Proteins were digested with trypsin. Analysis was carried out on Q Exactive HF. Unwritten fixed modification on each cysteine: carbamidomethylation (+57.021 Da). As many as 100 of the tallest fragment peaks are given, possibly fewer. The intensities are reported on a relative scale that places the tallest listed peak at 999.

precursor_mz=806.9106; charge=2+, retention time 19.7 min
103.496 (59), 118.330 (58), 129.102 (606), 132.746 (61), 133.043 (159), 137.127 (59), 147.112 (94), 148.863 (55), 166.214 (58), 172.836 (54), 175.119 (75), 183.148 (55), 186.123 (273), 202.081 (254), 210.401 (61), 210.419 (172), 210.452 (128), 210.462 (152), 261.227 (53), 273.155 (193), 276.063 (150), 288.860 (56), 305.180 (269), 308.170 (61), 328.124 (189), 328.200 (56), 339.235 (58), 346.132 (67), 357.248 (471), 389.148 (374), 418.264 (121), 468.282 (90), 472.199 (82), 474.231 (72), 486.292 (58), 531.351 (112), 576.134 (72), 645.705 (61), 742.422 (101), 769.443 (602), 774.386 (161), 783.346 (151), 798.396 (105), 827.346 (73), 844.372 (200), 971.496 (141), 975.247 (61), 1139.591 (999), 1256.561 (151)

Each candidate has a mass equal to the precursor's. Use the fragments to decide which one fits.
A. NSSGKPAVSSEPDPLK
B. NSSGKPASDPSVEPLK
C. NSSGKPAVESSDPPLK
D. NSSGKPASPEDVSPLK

Candidate B: NSSGKPASDPSVEPLK.

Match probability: 99%
Peak identities: 129.102 -> y1-H2O; 147.112 -> y1; 186.123 -> GK internal; 202.081 -> b2; 273.155 -> SGK internal; 328.124 -> b4-H2O; 339.235 -> y3-H2O; 346.132 -> b4; 357.248 -> y3; 468.282 -> y4-H2O; 474.231 -> b5; 486.292 -> y4; 769.443 -> y7; 798.396 -> parent-NH3++; 827.346 -> b9-NH3; 844.372 -> b9; 971.496 -> y9; 1139.591 -> y11; 1256.561 -> b13